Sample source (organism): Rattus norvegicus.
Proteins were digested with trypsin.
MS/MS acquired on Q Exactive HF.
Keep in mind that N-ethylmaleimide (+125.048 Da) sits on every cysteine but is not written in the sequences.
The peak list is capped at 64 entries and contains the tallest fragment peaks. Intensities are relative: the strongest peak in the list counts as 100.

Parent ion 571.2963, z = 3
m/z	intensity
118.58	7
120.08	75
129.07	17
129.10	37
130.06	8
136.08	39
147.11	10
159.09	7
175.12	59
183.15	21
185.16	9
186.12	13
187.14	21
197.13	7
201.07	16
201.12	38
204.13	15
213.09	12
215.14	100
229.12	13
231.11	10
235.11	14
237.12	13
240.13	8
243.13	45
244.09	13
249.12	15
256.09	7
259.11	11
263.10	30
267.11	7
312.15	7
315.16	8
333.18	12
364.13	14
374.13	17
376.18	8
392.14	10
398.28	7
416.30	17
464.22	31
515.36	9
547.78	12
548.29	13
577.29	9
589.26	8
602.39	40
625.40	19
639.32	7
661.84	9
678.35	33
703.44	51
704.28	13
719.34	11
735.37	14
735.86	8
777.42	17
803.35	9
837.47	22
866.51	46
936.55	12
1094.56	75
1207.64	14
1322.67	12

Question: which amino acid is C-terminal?
Residue: arginine (R).

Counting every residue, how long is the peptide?
Its length is 13 residues.

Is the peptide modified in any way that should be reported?
None.

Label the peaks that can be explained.
* 120.08 = Imm-F
* 136.08 = Imm-Y
* 175.12 = y1
* 201.12 = int DI-CO
* 215.14 = a2
* 229.12 = int DI
* 235.11 = int FD-CO
* 243.13 = b2
* 263.10 = int FD
* 376.18 = int FDI
* 416.30 = y3
* 515.36 = y4
* 547.78 = y8^2
* 548.29 = y8^2+i
* 602.39 = y5
* 661.84 = y10^2
* 703.44 = y6
* 735.37 = y11^2
* 866.51 = y7
* 1094.56 = y8
* 1207.64 = y9
* 1322.67 = y10

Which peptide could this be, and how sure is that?
IEFDICYTSVLKR, firm, 99%

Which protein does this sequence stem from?
Phosphoglycerate mutase 2 (Pgam2, P16290), residues 50 to 62.

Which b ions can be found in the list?
b2.

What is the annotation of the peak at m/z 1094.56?
At m/z 1094.56 the ion is y8, which denotes the last 8 residues (CYTSVLKR), charge 1+.

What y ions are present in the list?
y1, y3, y4, y5, y6, y7, y8, y9, y10 and y11.